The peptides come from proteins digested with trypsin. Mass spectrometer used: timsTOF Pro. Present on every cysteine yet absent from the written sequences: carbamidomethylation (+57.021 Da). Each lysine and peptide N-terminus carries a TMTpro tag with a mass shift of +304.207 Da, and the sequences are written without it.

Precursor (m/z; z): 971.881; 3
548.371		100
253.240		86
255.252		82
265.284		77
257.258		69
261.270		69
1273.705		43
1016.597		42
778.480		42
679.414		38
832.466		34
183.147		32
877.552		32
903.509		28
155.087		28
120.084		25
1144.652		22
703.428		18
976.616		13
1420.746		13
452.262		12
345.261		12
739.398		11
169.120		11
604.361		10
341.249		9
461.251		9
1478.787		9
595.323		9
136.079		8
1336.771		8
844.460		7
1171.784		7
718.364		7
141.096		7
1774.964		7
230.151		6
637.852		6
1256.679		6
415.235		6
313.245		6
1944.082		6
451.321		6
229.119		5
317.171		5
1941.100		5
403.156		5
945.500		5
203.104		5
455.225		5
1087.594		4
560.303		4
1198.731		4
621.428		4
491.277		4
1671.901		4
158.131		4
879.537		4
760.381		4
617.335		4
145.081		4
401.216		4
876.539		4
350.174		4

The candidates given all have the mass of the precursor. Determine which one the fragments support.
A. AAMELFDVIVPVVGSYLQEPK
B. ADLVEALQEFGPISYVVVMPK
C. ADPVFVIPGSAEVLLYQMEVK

The answer is B.

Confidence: 99%
Assigned peaks:
ion	m/z
int(FGPI)	415.235
y1	451.321
b2	491.277
y2	548.371
int(PISYV)	560.303
b3	604.361
y3	679.414
b4	703.428
y4	778.480
b5	832.466
y5	877.552
b6	903.509
y6	976.616
b7	1016.597
b8	1144.652
b9-NH3	1256.679
b9	1273.705
b10	1420.746
b14	1774.964